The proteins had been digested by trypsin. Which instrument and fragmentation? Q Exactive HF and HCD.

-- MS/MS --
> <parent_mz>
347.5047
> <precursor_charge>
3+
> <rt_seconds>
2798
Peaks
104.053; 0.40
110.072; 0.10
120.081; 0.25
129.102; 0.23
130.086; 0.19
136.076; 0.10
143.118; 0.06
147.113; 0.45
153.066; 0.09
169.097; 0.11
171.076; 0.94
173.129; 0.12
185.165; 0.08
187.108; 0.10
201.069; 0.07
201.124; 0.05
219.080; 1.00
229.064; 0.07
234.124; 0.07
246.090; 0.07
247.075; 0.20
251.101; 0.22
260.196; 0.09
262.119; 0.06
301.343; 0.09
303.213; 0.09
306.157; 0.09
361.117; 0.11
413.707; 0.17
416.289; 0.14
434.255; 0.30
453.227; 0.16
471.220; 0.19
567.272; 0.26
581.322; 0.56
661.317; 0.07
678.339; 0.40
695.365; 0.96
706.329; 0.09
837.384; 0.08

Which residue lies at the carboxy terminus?
Lysine, symbol K.

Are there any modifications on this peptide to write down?
Negative.

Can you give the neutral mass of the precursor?
1039.492 Da; that is (m/z − 1.00728) times 3.

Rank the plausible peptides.
VDMNFMRK
Match confidence: 0.99

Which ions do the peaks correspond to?
147.113 [y1]; 303.213 [y2]; 434.255 [y3]; 581.322 [y4]; 695.365 [y5]; 413.707 [y6++]; 471.220 [y7++]; 129.102 [y1-H2O]; 130.086 [y1-NH3]; 678.339 [y5-NH3]; 187.108 [a2]; 219.080 [internal-DM-CO]; 234.124 [internal-NF-CO]; 246.090 [internal-MN]; 247.075 [internal-DM]; 262.119 [internal-NF]; 361.117 [internal-DMN]; 104.053 [M immonium]; 120.081 [F immonium]

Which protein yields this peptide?
Sodium bicarbonate cotransporter 3 (Slc4a7, Q8BTY2), residues 282 to 289.